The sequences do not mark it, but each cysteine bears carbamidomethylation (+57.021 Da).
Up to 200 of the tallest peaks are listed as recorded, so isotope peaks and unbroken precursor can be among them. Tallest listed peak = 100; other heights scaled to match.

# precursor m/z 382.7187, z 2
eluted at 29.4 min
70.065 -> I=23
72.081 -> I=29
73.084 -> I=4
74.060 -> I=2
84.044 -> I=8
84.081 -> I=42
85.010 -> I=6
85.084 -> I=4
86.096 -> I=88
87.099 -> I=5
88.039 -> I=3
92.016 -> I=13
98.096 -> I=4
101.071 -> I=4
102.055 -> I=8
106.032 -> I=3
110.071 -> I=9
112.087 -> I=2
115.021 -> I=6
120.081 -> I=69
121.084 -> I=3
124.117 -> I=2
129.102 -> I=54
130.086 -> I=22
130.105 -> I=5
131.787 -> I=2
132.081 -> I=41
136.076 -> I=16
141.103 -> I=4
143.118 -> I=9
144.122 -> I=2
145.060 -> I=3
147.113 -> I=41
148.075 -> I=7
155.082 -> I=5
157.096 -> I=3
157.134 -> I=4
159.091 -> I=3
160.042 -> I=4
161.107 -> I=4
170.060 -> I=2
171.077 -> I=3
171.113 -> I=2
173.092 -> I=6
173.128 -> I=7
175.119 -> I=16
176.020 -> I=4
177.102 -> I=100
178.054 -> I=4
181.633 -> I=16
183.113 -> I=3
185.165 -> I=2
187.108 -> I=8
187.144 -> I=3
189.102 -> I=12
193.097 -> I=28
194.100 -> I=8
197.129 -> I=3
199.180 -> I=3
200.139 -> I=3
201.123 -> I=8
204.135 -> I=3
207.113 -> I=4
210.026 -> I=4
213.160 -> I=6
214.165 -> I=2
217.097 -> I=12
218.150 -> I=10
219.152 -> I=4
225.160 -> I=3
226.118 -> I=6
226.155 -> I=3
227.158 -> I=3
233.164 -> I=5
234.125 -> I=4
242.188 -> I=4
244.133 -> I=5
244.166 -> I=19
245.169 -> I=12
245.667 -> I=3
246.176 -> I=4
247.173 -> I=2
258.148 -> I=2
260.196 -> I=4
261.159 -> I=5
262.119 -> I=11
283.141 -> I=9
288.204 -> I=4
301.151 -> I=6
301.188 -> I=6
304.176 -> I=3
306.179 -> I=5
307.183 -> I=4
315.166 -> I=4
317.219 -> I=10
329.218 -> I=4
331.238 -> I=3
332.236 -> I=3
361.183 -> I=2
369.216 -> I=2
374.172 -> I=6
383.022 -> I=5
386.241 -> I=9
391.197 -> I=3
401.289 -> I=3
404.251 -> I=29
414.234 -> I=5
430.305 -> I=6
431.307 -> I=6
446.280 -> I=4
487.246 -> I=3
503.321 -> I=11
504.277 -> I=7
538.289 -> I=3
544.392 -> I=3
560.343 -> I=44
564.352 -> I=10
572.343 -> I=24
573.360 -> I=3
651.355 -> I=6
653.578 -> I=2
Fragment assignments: y1 +K 147.113; y2 +G 204.135; y3 +L 317.219; y4 +S 404.251; y5 +V 503.321; b2 +FN 262.119; y1-H2O 129.102; y1-NH3 130.086; y2-NH3 187.108; y4-H2O 386.241; a2 234.125; internal SLG 258.148; internal NVS-H2O 283.141; internal NVS 301.151; internal NVSL 414.234; immonium V 72.081; immonium K-NH3 84.081; immonium L/I 86.096; immonium F 120.081; immonium V iso1 73.084; immonium K-NH3 iso1 85.084; immonium L/I iso1 87.099; immonium F iso1 121.084; y1-H2O iso1 130.105
Possible sequences:
#1 FNVSLGK, probability 0.95
Modified residues: none | Formula: C35H57N9O10 | Precursor error: +0.0 ppm | Bonds covered: 5 of 6 | Protein match: Teneurin-4 (Tenm4, Q3UHK6) | Taxon: Mus musculus | Order not fixed by the main ion series: F1-N2

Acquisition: The specimen is from Mus musculus. Sample conditions: material: keratinocytes; genotype: Cre-inducible TurboID-MAP3K1 transgenic. The proteins were cleaved with trypsin. Acquisition details: instrument Orbitrap Eclipse, fragmentation HCD.